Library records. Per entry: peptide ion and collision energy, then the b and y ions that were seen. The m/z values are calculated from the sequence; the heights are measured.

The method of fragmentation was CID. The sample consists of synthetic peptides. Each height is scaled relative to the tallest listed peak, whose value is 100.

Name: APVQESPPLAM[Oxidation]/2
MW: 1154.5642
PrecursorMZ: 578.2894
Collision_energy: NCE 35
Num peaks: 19
166.0532 16 y1
169.0972 1 b2
237.0903 39 y2
268.1656 2 b3
350.1744 5 y3
396.2242 5 b4
447.2272 9 y4
525.2667 27 b5
544.2800 85 y5
612.2988 72 b6
631.3120 28 y6
709.3515 5 b7
760.3546 5 y7
806.4043 4 b8
888.4131 4 y8
919.4883 74 b9
987.4816 1 y9
990.5255 100 b10
1084.5343 1 y10

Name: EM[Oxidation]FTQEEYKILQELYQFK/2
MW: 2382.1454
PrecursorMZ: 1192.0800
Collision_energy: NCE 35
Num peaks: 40
422.2398 17 y3
424.1537 6 b3
525.2014 4 b4
585.3031 47 y4
591.3319 2 y9²⁺
653.2599 7 b5
655.3793 4 y10²⁺
658.2974 1 b10²⁺
698.3872 48 y5
714.8394 2 b11²⁺
778.8687 6 b12²⁺
782.3026 10 b6
801.4323 5 y12²⁺
827.4298 41 y6
843.3900 21 b13²⁺
899.9320 3 b14²⁺
911.3452 9 b7
929.9829 16 y14²⁺
955.4883 52 y7
980.5068 33 y15²⁺
981.4637 18 b15²⁺
1045.4930 21 b16²⁺
1054.0410 52 y16²⁺
1068.5724 100 y8
1074.4084 22 b8
1127.5587 35 y17²⁺
1181.6565 62 y9
1202.5034 7 b9
1309.7515 48 y10
1315.5875 40 b10
1428.6715 26 b11
1472.8148 67 y11
1556.7301 12 b12
1601.8574 31 y12
1685.7727 16 b13
1730.9000 18 y13
1798.8568 13 b14
1858.9585 8 y14
1960.0062 3 y15
1961.9202 8 b15

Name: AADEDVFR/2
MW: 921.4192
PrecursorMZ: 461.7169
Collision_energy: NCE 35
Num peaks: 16
143.0815 13 b2
175.1190 4 y1
258.1085 14 b3
322.1874 27 y2
333.1663 1 y5²⁺
387.1510 11 b4
390.6798 26 y6²⁺
421.2558 14 y3
426.1983 11 y7²⁺
502.1780 9 b5
536.2827 33 y4
601.2464 11 b6
665.3253 23 y5
748.3148 4 b7
780.3522 100 y6
851.3893 3 y7

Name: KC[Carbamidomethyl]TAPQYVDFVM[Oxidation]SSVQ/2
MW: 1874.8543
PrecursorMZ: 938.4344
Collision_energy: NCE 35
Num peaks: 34
289.1329 2 b2
333.1768 7 y3
390.1806 5 b3
420.2089 8 y4
461.2177 49 b4
532.2475 2 b9²⁺
558.2704 3 b5
567.2443 23 y5
605.7817 1 b10²⁺
655.3159 3 b11²⁺
666.3127 15 y6
686.3290 24 b6
728.8336 5 b12²⁺
772.3496 13 b13²⁺
813.3811 23 y7
815.8657 27 b14²⁺
849.3923 51 b7
865.3998 78 b15²⁺
928.4081 26 y8
948.4608 72 b8
1027.4764 20 y9
1063.4877 42 b9
1190.5398 18 y10
1210.5562 31 b10
1309.6245 60 b11
1318.5984 2 y11
1415.6511 100 y12
1456.6599 21 b12
1486.6882 11 y13
1543.6920 6 b13
1587.7360 3 y14
1630.7240 21 b14
1729.7924 12 b15
1747.7666 1 y15

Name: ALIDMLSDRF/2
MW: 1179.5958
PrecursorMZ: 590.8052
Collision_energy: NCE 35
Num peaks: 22
166.0863 1 y1
185.1284 8 b2
298.2125 7 b3
319.1689 1 y5²⁺
322.1874 6 y2
384.6891 1 y6²⁺
413.2395 9 b4
437.2143 19 y3
442.2025 3 y7²⁺
498.7446 18 y8²⁺
508.2657 100 b9²⁺
524.2463 59 y4
544.2800 27 b5
555.2866 22 y9²⁺
637.3304 33 y5
657.3640 34 b6
744.3961 11 b7
768.3709 21 y6
859.4230 5 b8
883.3978 46 y7
996.4819 31 y8
1015.5241 40 b9

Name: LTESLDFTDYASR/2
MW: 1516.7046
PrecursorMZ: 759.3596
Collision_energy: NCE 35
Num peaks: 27
215.1390 1 b2
262.1510 5 y2
333.1881 7 y3
344.1816 2 b3
430.2009 1 y7²⁺
431.2137 5 b4
496.2514 14 y4
544.2563 11 y9²⁺
544.2977 11 b5
587.7724 1 y10²⁺
611.2784 24 y5
652.2937 12 y11²⁺
659.3246 17 b6
702.8175 7 y12²⁺
712.3260 44 y6
806.3931 6 b7
859.3945 43 y7
907.4407 4 b8
974.4214 100 y8
1022.4677 6 b9
1087.5055 18 y9
1174.5375 25 y10
1185.5310 3 b10
1256.5681 4 b11
1303.5801 15 y11
1343.6001 1 b12
1404.6278 1 y12

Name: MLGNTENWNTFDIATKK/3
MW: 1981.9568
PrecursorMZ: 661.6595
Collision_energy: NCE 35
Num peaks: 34
224.1499 1 y4²⁺
245.1318 4 b2
275.2078 1 y2
280.6920 1 y5²⁺
302.1533 1 b3
338.2054 1 y6²⁺
376.2554 1 y3
411.7396 1 y7²⁺
416.1962 1 b4
447.2926 1 y4
462.2635 1 y8²⁺
517.2439 1 b5
519.2849 1 y9²⁺
560.3766 1 y5
612.3246 3 y10²⁺
646.2865 2 b6
669.3461 1 y11²⁺
675.4036 1 y6
733.8674 4 y12²⁺
760.3294 1 b7
784.3912 7 y13²⁺
822.4720 1 y7
841.4127 6 y14²⁺
869.9234 100 y15²⁺
923.5197 1 y8
926.4654 20 y16²⁺
946.4088 1 b8
1037.5626 1 y9
1060.4517 1 b9
1161.4994 1 b10
1223.6418 1 y10
1337.6848 1 y11
1423.5947 1 b12
1466.7274 1 y12

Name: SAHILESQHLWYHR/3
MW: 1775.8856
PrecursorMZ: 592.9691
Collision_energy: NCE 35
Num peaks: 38
175.1190 2 y1
205.1133 1 b4²⁺
238.1242 1 y3²⁺
296.1353 22 b3
312.1779 3 y2
326.1767 1 b6²⁺
331.1639 2 y4²⁺
387.7059 4 y5²⁺
409.2194 18 b4
433.7220 1 b8²⁺
456.2354 11 y6²⁺
475.2412 13 y3
502.2514 26 b9²⁺
520.2646 3 y7²⁺
522.3035 7 b5
558.7935 20 b10²⁺
563.7807 34 y8²⁺
628.3020 14 y9²⁺
651.3461 12 b6
661.3205 42 y4
684.8440 100 y10²⁺
733.3647 4 b12²⁺
738.3781 2 b7
741.3860 89 y11²⁺
774.4045 17 y5
801.8942 9 b13²⁺
809.9155 22 y12²⁺
845.4341 2 y13²⁺
866.4366 5 b8
911.4635 5 y6
1003.4955 2 b9
1039.5221 2 y7
1116.5796 1 b10
1126.5541 1 y8
1255.5967 1 y9
1302.6589 1 b11
1368.6808 1 y10
1465.7223 1 b12